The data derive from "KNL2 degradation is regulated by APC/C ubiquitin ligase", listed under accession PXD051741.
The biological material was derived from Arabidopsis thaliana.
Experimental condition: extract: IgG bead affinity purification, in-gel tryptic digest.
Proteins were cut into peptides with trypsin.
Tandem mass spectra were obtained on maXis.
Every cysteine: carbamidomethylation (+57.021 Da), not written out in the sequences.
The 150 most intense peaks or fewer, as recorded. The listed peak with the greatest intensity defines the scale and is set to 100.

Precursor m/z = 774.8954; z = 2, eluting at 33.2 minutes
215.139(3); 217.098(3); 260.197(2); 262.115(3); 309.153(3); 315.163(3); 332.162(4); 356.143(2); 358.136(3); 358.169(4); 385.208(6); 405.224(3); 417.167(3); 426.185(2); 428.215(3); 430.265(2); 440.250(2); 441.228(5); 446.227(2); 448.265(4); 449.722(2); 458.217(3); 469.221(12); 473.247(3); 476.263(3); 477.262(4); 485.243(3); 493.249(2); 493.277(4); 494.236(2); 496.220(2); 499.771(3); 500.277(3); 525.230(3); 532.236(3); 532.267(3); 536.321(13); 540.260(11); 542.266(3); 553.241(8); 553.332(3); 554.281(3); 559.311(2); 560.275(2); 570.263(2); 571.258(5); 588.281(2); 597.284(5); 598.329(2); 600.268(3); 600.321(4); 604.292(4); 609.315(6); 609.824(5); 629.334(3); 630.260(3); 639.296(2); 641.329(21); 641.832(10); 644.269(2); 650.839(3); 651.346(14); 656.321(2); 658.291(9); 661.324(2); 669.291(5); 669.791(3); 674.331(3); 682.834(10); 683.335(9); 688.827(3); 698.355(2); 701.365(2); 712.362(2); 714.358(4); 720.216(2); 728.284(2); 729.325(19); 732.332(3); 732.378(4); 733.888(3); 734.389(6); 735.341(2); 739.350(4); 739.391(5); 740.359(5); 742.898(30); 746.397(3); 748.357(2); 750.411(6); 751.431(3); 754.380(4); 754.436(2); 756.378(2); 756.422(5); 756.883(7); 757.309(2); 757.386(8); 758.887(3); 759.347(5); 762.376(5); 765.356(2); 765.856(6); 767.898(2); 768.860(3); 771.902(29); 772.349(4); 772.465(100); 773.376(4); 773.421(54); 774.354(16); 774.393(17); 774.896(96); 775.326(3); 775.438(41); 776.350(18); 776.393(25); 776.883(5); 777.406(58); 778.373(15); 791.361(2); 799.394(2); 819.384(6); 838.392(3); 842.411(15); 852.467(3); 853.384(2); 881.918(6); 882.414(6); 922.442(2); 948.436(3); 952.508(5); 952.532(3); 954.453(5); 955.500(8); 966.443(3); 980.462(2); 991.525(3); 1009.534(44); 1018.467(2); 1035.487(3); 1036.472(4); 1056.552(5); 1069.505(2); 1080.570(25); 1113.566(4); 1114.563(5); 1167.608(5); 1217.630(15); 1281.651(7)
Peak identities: 774.896 is p++ | 1009.534 is y9 | 742.898 is p-CH4SO++ | 1080.570 is y10 | 1217.630 is y11 | 651.346 is y5 | 536.321 is y4 | 469.221 is b4 | 540.260 is b5 | 682.834 is y12++ | 683.335 is y12++ M+1 | 750.411 is y6 | 609.315 is y11++ | 952.508 is y8 | 597.284 is b6 | 739.391 is y13++ | 441.228 is a4 | 332.162 is b3 | 600.321 is y11-H2O++ | 991.525 is y9-H2O | 476.263 is b5-CH4SO | 650.839 is y12-CH4SO++ | 674.331 is y12-NH3++ | 405.224 is b4-CH4SO | 532.267 is y10-NH3++ | 449.722 is b9++
Potential peptides: {"AIM(ox)HAGTTVDTFLR": 0.99}
Modified residues: oxidation on M3
Elemental formula: C67H109N19O21S
Error: -0.2 ppm
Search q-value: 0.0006
Neutral mass: 1547.776 Da
Peptide ends: one end was not made by the enzyme